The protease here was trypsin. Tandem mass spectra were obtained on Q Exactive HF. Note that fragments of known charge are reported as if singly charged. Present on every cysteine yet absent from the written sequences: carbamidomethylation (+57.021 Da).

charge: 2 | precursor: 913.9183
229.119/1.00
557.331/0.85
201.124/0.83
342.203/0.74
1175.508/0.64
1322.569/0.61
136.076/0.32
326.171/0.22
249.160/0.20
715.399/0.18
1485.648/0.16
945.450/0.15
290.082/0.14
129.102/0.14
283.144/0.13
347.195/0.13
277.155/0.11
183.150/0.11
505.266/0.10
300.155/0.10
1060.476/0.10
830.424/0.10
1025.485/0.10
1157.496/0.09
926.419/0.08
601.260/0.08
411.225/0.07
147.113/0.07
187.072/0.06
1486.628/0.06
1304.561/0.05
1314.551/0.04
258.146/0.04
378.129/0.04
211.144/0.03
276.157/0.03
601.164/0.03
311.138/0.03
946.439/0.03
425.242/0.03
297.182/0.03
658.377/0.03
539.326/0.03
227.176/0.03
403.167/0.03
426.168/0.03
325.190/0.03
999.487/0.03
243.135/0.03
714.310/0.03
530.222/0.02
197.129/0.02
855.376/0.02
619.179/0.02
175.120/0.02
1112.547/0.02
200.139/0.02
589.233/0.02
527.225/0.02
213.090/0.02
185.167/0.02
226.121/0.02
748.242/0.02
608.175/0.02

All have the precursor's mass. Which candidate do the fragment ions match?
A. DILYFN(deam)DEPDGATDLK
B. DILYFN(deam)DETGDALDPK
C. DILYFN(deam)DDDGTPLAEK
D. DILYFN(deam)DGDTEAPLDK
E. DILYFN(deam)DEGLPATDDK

C = DILYFN(deam)DDDGTPLAEK.

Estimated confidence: 0.99
Fragment ions: {"147.113": "y_1", "276.157": "y_2", "347.195": "y_3", "557.331": "y_5", "658.377": "y_6", "715.399": "y_7", "830.424": "y_8", "945.450": "y_9", "1060.476": "y_10", "1175.508": "y_11", "1322.569": "y_12", "1485.648": "y_13", "229.119": "b_2", "342.203": "b_3", "505.266": "b_4", "129.102": "y_1-H2O", "258.146": "y_2-H2O", "539.326": "y_5-H2O", "1157.496": "y_11-H2O", "1304.561": "y_12-H2O", "201.124": "a_2", "183.150": "PL-CO internal", "211.144": "PL internal", "227.176": "IL internal", "249.160": "LY-CO internal", "277.155": "LY internal", "283.144": "YF-CO internal", "311.138": "YF internal", "378.129": "FN(deam)D internal", "411.225": "PLAE internal", "426.168": "YFN(deam) internal", "136.076": "imm. Y"}